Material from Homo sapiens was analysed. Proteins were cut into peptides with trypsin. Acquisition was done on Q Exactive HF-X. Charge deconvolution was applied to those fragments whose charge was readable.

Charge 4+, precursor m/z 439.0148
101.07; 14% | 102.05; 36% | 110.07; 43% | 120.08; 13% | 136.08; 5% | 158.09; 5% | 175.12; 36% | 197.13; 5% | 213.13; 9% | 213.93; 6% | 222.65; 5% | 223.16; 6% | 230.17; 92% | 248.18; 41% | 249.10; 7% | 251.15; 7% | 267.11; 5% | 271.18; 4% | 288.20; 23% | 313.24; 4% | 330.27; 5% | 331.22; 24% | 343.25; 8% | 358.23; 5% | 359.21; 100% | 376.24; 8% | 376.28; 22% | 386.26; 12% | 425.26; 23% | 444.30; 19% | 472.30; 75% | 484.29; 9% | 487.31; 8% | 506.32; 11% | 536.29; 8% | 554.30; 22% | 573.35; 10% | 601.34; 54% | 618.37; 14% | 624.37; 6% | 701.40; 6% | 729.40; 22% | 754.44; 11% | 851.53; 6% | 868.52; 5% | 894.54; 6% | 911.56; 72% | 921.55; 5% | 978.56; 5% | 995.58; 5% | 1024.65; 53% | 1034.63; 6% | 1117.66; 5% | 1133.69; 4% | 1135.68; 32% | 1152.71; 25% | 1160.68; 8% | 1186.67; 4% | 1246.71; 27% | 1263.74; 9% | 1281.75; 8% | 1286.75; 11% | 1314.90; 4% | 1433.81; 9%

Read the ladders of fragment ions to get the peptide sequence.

Neutral precursor mass: 1752.030 Da, from m/z 439.0148 at charge 4+.

y ladder from the C-terminus, baseline water + proton = 19.018:
y1 175.12: +156.10 = R
y2 288.20: +113.08 = L/I
y3 425.26: +137.06 = H
y4 554.30: +129.04 = E
y5 911.56: +357.26 = K(+229.16)
y6 1024.65: +113.09 = L/I
y7 1152.71: +128.06 = Q
y8 1281.75: +129.04 = E
Subtract the last y ion from the whole peptide (MH+): 471.29 = possibly E + L/I, after taking off the terminal +229.16

We read the b series from the N-terminus, starting from a proton (1.007):
b1 359.21: +358.20 = E with the terminal +229.16
b2 472.30: +113.09 = L/I
b3 601.34: +129.04 = E
b4 729.40: +128.06 = Q

The match is the peptide (+229.16)-EIEQLK(+229.16)EHLR. Its calculated mass is 1752.030 Da. The mass differences alone cannot distinguish L from I.

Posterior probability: 0.99
Matched peaks:
359.21	b(1)
230.17	cleaved tag
472.30	b(2)
911.56	y(5)
601.34	b(3)
1024.65	y(6)
110.07	imm. H
175.12	y(1)
102.05	imm. E
1135.68	y(7)-NH3
1152.71	y(7)
331.22	a(1)
288.20	y(2)
425.26	y(3)
729.40	b(4)
554.30	y(4)
444.30	a(2)
101.07	imm. Q
573.35	a(3)
1263.74	y(8)-H2O
213.13	y(3)²⁺
1281.75	y(8)
487.31	internal-K(+229.16)E
536.29	y(4)-H2O
251.15	internal-HL
249.10	internal-EH-H2O
624.37	internal-K(+229.16)EH
701.40	a(4)
223.16	internal-HL-CO
894.54	y(5)-NH3
158.09	y(1)-NH3
267.11	internal-EH
271.18	y(2)-NH3